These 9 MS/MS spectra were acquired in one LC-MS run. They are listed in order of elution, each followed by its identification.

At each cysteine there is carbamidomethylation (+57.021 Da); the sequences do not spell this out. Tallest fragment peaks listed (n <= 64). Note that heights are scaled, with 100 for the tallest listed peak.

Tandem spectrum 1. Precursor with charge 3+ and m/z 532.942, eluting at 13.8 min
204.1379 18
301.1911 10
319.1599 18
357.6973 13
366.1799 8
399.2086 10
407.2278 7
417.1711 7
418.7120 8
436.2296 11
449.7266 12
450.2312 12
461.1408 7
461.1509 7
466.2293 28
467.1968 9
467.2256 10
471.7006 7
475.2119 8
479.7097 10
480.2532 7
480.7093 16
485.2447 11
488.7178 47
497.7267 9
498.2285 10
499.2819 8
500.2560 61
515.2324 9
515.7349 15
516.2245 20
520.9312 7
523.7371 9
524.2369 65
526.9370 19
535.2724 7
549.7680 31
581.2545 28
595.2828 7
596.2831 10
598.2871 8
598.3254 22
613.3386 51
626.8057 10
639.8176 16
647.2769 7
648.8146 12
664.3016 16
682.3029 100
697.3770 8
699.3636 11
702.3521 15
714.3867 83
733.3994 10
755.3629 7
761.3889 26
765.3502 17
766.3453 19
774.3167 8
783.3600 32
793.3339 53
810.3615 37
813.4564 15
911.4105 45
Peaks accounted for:
| m/z | ion |
|---|---|
| 204.1379 | y2 |
| 301.1911 | y3 |
| 418.7120 | y8^2 |
| 449.7266 | b7^2 |
| 450.2312 | b7^2+i |
| 485.2447 | b8^2 |
| 499.2819 | y5 |
| 500.2560 | y9^2 |
| 526.9370 | precursor-18^3 |
| 549.7680 | b9^2 |
| 598.2871 | b10^2 |
| 598.3254 | b5 |
| 639.8176 | b11-18^2 |
| 648.8146 | b11^2 |
| 699.3636 | y7 |
| 761.3889 | b6 |
Leading candidate: REALQYHAEPTPGK (0.99)
Modified residues: none

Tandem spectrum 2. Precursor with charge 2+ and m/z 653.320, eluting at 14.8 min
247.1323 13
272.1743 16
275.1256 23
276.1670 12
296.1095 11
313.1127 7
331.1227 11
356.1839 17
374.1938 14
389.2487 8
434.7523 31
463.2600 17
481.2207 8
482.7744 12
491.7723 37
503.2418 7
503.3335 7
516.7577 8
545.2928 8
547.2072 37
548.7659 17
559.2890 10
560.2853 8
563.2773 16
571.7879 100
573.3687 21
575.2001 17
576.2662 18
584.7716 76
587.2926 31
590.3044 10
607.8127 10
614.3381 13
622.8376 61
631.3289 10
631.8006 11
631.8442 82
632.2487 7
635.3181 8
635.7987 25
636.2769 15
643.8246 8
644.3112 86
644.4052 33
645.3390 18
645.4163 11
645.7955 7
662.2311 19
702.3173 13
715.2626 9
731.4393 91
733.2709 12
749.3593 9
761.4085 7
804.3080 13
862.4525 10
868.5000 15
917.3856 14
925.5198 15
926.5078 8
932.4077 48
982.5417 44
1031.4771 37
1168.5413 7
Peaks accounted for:
| m/z | ion |
|---|---|
| 276.1670 | y2 |
| 296.1095 | a2 |
| 389.2487 | y3 |
| 434.7523 | y8^2 |
| 463.2600 | y9^2 |
| 482.7744 | y10-18^2 |
| 491.7723 | y10^2 |
| 547.2072 | a5 |
| 563.2773 | y11-17^2 |
| 571.7879 | y11^2 |
| 573.3687 | y5 |
| 575.2001 | b5 |
| 644.3112 | precursor-18^2 |
| 644.4052 | y6 |
| 662.2311 | b6 |
| 715.2626 | b7-18 |
| 731.4393 | y7 |
| 733.2709 | b7 |
| 804.3080 | b8 |
| 868.5000 | y8 |
| 917.3856 | b9 |
| 925.5198 | y9 |
| 982.5417 | y10 |
Leading candidate: YCGGHSAAIITR (0.99)
Modified residues: only the fixed ones
Likely also present: HHVTEDWEPR (2+, m/z 653.30): b2 275.1256, b3 374.1938, y4 587.2926, y5 702.3173, y7 932.4077, y8 1031.4771

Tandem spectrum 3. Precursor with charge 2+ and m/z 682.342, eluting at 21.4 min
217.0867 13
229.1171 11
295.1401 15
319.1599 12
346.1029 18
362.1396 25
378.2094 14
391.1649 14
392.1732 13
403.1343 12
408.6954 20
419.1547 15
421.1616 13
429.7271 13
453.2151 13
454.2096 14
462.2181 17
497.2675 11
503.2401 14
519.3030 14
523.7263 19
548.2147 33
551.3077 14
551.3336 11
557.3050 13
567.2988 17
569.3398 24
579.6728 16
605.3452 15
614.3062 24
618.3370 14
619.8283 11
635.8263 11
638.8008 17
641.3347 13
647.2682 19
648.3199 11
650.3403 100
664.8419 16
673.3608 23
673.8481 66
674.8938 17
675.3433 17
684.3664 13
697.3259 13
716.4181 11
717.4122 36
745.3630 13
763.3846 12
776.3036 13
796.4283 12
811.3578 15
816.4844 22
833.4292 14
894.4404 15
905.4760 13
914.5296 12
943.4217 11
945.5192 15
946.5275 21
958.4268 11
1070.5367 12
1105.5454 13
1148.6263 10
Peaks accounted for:
| m/z | ion |
|---|---|
| 391.1649 | a4 |
| 419.1547 | b4 |
| 551.3077 | y10^2 |
| 647.2682 | b6 |
| 650.3403 | precursor-64^2 |
| 717.4122 | y6 |
| 816.4844 | y7 |
| 945.5192 | y8 |
Leading candidate: M[Oxidation]DGVEVLEEAKK (0.90)
Modified residues: oxidation on M1

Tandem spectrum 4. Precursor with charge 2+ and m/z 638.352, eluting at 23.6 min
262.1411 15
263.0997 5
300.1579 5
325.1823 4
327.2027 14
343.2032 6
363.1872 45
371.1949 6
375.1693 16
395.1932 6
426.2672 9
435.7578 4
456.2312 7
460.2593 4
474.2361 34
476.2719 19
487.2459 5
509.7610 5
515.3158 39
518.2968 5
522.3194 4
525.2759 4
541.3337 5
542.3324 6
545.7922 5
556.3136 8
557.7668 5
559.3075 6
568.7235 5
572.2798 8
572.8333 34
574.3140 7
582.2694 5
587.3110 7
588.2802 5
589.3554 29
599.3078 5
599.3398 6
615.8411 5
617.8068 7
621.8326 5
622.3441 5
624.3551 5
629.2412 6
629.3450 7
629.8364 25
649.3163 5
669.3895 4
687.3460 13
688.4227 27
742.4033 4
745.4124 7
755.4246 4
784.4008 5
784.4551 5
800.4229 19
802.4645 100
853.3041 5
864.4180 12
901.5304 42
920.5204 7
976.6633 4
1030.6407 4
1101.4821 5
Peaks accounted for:
| m/z | ion |
|---|---|
| 262.1411 | y2 |
| 327.2027 | internal NVL |
| 363.1872 | y3 |
| 375.1693 | b3 |
| 426.2672 | internal VNVL |
| 456.2312 | b4-18 |
| 474.2361 | b4 |
| 476.2719 | y4 |
| 515.3158 | y9^2 |
| 572.8333 | y10^2 |
| 588.2802 | b5 |
| 589.3554 | y5 |
| 629.3450 | precursor-18^2 |
| 629.8364 | precursor-17^2 |
| 687.3460 | b6 |
| 688.4227 | y6 |
| 784.4551 | y7-18 |
| 800.4229 | b7 |
| 802.4645 | y7 |
| 901.5304 | y8 |
Leading candidate: MDKVNVLITDK (0.99)
Modified residues: none

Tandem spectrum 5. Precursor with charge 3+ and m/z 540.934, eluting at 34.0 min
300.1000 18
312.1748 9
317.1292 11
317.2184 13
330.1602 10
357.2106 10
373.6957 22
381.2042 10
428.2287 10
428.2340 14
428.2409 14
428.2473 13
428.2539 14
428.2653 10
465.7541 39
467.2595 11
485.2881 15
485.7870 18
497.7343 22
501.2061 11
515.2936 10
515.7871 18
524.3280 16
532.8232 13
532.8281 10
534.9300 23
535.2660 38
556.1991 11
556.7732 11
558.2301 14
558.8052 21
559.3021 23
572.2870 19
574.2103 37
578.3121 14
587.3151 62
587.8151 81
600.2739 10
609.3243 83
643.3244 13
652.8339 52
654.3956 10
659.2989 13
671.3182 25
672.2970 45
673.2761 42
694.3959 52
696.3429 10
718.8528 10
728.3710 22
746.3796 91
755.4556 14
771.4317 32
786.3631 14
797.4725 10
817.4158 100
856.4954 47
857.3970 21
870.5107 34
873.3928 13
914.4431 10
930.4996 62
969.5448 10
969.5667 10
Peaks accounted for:
| m/z | ion |
|---|---|
| 300.1000 | b3-17 |
| 317.1292 | b3 |
| 317.2184 | y3 |
| 357.2106 | internal GSVL |
| 373.6957 | y6^2 |
| 428.2473 | y4-18 |
| 465.7541 | y8^2 |
| 497.7343 | b10-18^2 |
| 501.2061 | internal AHYE |
| 515.2936 | y9^2 |
| 534.9300 | precursor-18^3 |
| 535.2660 | precursor-17^3 |
| 558.8052 | y10^2 |
| 559.3021 | y10^2+i |
| 574.2103 | b6-18 |
| 578.3121 | y11-18^2 |
| 587.3151 | y11^2 |
| 587.8151 | y11^2+i |
| 609.3243 | y5 |
| 652.8339 | y12^2 |
| 672.2970 | b13-18^2 |
| 673.2761 | b7-18 |
| 728.3710 | y6-18 |
| 746.3796 | y6 |
| 786.3631 | b8-18 |
| 817.4158 | y7 |
| 857.3970 | b9-18 |
| 930.4996 | y8 |
Leading candidate: QGMMGSVLAHYEGIK (0.99)
Modified residues: none

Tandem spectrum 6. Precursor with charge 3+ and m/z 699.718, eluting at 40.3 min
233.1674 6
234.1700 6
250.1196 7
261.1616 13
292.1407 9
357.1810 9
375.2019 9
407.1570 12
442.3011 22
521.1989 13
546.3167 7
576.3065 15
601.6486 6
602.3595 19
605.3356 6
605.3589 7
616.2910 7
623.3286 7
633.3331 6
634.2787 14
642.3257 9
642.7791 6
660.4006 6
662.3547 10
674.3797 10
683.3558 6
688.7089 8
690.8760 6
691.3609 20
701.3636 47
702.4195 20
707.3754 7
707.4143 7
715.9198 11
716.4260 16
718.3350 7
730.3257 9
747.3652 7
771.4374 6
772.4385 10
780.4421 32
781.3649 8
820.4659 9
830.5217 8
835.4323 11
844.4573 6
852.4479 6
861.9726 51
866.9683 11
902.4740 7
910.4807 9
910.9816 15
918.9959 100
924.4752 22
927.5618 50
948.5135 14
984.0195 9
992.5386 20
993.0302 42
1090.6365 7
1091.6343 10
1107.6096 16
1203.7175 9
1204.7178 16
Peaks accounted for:
| m/z | ion |
|---|---|
| 233.1674 | a2 |
| 261.1616 | b2 |
| 375.2019 | b3 |
| 407.1570 | internal NYE |
| 442.3011 | y4 |
| 521.1989 | internal NYEN |
| 602.3595 | y10^2 |
| 605.3589 | y5 |
| 702.4195 | y6 |
| 707.4143 | y12-17^2 |
| 715.9198 | y12^2 |
| 716.4260 | y12^2+i |
| 771.4374 | y13-18^2 |
| 780.4421 | y13^2 |
| 781.3649 | b6 |
| 830.5217 | y7 |
| 861.9726 | y14^2 |
| 910.4807 | y15-17^2 |
| 910.9816 | y15-17^2+i |
| 918.9959 | y15^2 |
| 927.5618 | y8 |
| 984.0195 | y16-17^2 |
| 992.5386 | y16^2 |
| 1090.6365 | y9 |
| 1203.7175 | y10 |
Leading candidate: LFNYENILYPKPYPVVK (0.99)
Modified residues: none

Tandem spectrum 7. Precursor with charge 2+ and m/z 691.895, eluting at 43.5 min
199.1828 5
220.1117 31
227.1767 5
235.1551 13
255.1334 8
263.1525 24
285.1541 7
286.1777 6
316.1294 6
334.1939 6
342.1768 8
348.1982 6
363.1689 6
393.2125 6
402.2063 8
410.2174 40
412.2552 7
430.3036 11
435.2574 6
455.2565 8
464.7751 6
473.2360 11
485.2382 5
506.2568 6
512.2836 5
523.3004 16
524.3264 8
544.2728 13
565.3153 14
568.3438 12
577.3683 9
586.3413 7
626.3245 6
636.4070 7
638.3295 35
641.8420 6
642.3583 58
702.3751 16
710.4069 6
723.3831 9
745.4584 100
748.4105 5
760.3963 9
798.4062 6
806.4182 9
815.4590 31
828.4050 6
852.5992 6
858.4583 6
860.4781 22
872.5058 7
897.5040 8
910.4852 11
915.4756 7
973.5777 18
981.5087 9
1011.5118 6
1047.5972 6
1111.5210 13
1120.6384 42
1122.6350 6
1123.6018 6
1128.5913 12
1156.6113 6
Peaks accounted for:
| m/z | ion |
|---|---|
| 199.1828 | a2 |
| 227.1767 | b2 |
| 455.2565 | b4 |
| 464.7751 | y8^2 |
| 568.3438 | b5 |
| 702.3751 | y6 |
| 815.4590 | y7 |
Leading candidate: LLNNLIIDALDR (0.90)
Modified residues: none

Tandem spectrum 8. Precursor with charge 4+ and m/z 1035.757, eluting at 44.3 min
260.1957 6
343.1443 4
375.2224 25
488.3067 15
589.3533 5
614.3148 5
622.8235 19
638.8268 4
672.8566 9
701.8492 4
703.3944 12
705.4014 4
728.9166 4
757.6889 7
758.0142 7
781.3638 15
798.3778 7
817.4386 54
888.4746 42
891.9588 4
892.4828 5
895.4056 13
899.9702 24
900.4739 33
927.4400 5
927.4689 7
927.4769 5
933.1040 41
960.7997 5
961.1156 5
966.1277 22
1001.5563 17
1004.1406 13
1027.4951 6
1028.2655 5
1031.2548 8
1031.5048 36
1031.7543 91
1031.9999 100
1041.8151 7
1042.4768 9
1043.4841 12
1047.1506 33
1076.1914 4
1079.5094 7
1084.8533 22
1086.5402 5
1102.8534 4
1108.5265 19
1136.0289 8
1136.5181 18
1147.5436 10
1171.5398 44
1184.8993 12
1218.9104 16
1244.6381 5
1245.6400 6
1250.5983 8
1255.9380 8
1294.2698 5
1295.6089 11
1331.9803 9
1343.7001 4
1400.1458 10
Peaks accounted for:
| m/z | ion |
|---|---|
| 260.1957 | y2 |
| 343.1443 | internal PMN |
| 375.2224 | y3 |
| 488.3067 | y4 |
| 589.3533 | y5 |
| 614.3148 | y11-17^2 |
| 622.8235 | y11^2 |
| 701.8492 | b12^2 |
| 703.3944 | y6 |
| 757.6889 | b18^3 |
| 781.3638 | b19^3 |
| 817.4386 | y7 |
| 888.4746 | y8 |
| 895.4056 | b22^3 |
| 899.9702 | y16^2 |
| 900.4739 | y16^2+i |
| 933.1040 | b23^3 |
| 966.1277 | b24^3 |
| 1001.5563 | y9 |
| 1004.1406 | b25^3 |
| 1031.2548 | precursor-18^4 |
| 1031.5048 | precursor-17^4 |
| 1031.7543 | precursor-17^4+i |
| 1031.9999 | precursor-17^4+2i |
| 1047.1506 | b26^3 |
| 1084.8533 | b27^3 |
| 1108.5265 | b28^3 |
| 1136.0289 | b18^2 |
| 1171.5398 | b19^2 |
| 1244.6381 | y11 |
| 1245.6400 | y11+i |
| 1255.9380 | b32^3 |
| 1294.2698 | b33^3 |
| 1331.9803 | b34^3 |
| 1343.7001 | y12 |
Leading candidate: TLRPYDDKGNLEYYQNNWAPMNIVNELANNTLDIK (0.90)
Modified residues: none

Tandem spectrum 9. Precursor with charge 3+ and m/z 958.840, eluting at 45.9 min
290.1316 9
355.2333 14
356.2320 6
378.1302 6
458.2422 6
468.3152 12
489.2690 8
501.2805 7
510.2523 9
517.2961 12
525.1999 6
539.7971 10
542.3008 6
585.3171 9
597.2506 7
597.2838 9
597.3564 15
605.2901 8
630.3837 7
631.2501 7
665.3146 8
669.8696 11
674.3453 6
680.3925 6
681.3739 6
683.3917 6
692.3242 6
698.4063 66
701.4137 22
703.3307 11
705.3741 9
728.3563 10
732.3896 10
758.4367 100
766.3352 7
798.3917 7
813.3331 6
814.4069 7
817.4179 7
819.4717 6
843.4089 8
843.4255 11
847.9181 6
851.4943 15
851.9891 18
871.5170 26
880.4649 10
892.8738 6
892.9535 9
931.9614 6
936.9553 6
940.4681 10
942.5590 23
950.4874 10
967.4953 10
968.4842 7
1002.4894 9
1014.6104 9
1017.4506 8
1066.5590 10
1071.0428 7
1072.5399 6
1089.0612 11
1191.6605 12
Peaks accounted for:
| m/z | ion |
|---|---|
| 355.2333 | b3 |
| 468.3152 | b4 |
| 517.2961 | y4 |
| 597.3564 | b5 |
| 630.3837 | y5 |
| 680.3925 | b6-18 |
| 681.3739 | b6-17 |
| 698.4063 | b6 |
| 701.4137 | y6 |
| 758.4367 | y7 |
| 871.5170 | y8 |
| 942.5590 | y9 |
| 1089.0612 | y21^2 |
| 1191.6605 | b11 |
Leading candidate: LLQLETPPDAIFSSSDFAALGAIQELK (0.90)
Modified residues: none

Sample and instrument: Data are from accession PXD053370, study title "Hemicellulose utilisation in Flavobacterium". The sample analysed here came from Flavobacterium sp. F52. Sample details: strain: DSM2064 (UW101); material: whole cells; medium: minimal A medium with xyloglucan. Digestion was done with trypsin. These spectra were measured on Orbitrap Fusion.